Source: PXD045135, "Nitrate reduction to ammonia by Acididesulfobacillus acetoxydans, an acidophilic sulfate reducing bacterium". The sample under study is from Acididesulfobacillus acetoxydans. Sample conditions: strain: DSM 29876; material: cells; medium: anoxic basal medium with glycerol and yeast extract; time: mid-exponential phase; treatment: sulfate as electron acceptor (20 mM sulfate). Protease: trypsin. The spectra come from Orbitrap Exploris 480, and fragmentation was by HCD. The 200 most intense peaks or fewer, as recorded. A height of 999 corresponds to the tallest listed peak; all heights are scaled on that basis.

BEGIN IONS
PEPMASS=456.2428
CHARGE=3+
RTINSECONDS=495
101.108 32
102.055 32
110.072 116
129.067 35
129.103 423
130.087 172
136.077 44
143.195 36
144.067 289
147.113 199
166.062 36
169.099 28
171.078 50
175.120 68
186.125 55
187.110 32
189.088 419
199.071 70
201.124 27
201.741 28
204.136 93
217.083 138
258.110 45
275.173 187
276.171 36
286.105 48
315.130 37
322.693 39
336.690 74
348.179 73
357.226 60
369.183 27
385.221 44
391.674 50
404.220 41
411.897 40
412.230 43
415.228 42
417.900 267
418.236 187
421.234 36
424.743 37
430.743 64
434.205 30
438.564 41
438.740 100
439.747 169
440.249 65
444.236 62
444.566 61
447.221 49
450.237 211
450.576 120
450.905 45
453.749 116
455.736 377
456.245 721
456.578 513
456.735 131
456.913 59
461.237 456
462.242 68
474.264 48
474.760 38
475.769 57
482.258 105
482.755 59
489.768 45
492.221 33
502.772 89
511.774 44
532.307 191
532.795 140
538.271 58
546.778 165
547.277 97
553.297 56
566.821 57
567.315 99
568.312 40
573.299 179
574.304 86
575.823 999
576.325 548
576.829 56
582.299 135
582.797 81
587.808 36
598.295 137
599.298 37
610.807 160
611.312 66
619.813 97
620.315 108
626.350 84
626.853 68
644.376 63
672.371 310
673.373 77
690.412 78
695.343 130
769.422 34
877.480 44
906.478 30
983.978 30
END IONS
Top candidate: DTSLRVPHGEAGK
Certainty: 99%
Modifications: none
Calculated monoisotopic mass: 1365.7001 Da
Mass error: +4.7 ppm
Bonds covered: 12 of 12
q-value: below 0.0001
Precursor neutral mass: 1365.707 Da
Order taken from the database: none
Identified fragments:
- 101.11: immonium K
- 102.06: immonium E
- 110.07: immonium H
- 129.07: AG internal
- 129.10: y1-H2O
- 130.09: y1-NH3
- 147.11: y1
- 186.13: y2-H2O
- 187.11: y2-NH3
- 189.09: a2
- 199.07: b2-H2O
- 201.12: SL internal
- 204.14: y2
- 217.08: b2
- 258.11: GEA internal
- 275.17: y3
- 286.11: b3-H2O
- 315.13: GEAG internal
- 336.69: b6^2+
- 348.18: y7^2+
- 357.23: SLR internal
- 385.22: b7^2+
- 404.22: y4
- 417.90: y12^3+
- 418.24: y12^3+ 13C
- 450.24: precursor-H2O^3+
- 450.58: precursor-H2O^3+ 13C
- 453.75: b8^2+
- 456.25: precursor^3+
- 456.58: precursor^3+ 13C
- 456.91: precursor^3+ 13C2
- 461.24: y5
- 462.24: y5 13C
- 475.77: y9^2+
- 482.26: b9^2+
- 492.22: PHGEA internal
- 532.31: y10^2+
- 538.27: b10-NH3^2+
- 546.78: b10^2+
- 547.28: b10^2+ 13C
- 566.82: y11-H2O^2+
- 567.32: y11-NH3^2+
- 573.30: b5
- 574.30: b5 13C
- 575.82: y11^2+
- 576.33: y11^2+ 13C
- 576.83: y11^2+ 13C2
- 582.30: b11^2+
- 582.80: b11^2+ 13C
- 598.30: y6
- 599.30: y6 13C
- 610.81: b12^2+
- 611.31: b12^2+ 13C
- 626.35: y12^2+
- 626.85: y12^2+ 13C
- 644.38: a6
- 672.37: b6
- 673.37: b6 13C
- 695.34: y7
- 769.42: b7
- 906.48: b8